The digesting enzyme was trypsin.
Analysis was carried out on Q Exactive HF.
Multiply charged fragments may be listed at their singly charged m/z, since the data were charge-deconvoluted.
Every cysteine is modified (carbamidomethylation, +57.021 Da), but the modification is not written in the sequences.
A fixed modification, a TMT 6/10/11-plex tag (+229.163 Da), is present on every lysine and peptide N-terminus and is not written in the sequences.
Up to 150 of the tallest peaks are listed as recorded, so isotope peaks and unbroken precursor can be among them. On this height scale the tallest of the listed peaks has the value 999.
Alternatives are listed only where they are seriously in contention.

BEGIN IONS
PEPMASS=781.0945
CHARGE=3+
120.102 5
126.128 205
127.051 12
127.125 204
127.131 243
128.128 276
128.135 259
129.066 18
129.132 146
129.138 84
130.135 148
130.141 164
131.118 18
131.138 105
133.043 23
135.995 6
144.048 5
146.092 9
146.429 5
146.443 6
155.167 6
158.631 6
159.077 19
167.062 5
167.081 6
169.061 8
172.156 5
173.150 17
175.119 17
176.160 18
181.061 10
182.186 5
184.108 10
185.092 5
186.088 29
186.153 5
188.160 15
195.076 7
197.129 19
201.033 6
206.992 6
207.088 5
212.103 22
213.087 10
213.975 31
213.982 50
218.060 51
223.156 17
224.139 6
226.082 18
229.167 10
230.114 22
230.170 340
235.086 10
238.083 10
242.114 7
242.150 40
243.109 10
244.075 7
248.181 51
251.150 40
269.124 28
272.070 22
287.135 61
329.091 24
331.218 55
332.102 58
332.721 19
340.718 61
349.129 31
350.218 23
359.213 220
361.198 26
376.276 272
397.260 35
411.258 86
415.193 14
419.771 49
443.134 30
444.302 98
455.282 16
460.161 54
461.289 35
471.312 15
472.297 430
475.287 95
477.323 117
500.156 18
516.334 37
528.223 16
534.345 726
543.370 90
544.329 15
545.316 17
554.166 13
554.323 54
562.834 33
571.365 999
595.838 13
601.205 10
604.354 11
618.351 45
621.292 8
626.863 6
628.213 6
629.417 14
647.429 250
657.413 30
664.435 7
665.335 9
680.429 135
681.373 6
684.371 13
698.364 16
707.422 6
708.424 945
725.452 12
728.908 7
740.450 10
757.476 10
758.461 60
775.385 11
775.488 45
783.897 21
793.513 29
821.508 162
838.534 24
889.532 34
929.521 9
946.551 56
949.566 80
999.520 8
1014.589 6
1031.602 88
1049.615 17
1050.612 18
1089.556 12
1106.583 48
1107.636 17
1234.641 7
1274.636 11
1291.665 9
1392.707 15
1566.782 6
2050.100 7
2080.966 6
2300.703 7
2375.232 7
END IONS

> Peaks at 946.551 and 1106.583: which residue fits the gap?
Gap: 160.032 | Match: cysteine (C) with carbamidomethylation | Residue mass: 160.031

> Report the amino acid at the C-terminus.
K (lysine).

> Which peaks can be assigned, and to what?
tag reporter (126.128) | tag reporter (127.125) | tag reporter (127.131) | tag reporter (128.128) | tag reporter (128.135) | tag reporter (129.132) | tag reporter (129.138) | tag reporter (130.135) | tag reporter (130.141) | tag reporter (131.138) | imm(C(cam)) (133.043) | internal TG (159.077) | internal GQ (186.088) | internal QT-H2O (212.103) | internal CG (218.060) | internal HL-CO (223.156) | internal QT (230.114) | intact tag (230.170) | internal LQ (242.150) | internal NQ (243.109) | internal HL (251.150) | internal QTG-H2O (269.124) | internal QTG (287.135) | a1 (331.218) | internal CGN (332.102) | internal IVH (350.218) | b1 (359.213) | y1 (376.276) | b5 2+ (411.258) | internal QTGQ (415.193) | a2 (444.302) | internal QCGN (460.161) | b2 (472.297) | b6 2+ (475.287) | y2 (477.323) | y3-H2O (516.334) | y3 (534.345) | a3 (543.370) | b8-H2O 2+ (545.316) | b8 2+ (554.323) | b3 (571.365) | b9 2+ (618.351) | y4-H2O (629.417) | y4 (647.429) | a4 (680.429) | b10 2+ (698.364) | b4 (708.424) | y5-H2O (757.476) | y5-NH3 (758.461) | b12-NH3 2+ (775.385) | y5 (775.488) | b12 2+ (783.897) | a5 (793.513) | b5 (821.508) | y6 (889.532) | y7-NH3 (929.521) | y7 (946.551) | b6 (949.566) | b7 (1050.612) | y8-NH3 (1089.556) | y8 (1106.583) | b8 (1107.636) | y9 (1234.641) | y10-NH3 (1274.636) | y10 (1291.665) | y11 (1392.707) | b12 (1566.782)

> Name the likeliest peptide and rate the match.
EIVHLQTGQCGNQIGTK 99%

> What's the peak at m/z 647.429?
Peak m/z 647.429 -> y4: the last 4 residues (IGTK), charge 1+.

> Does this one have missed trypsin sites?
No, none.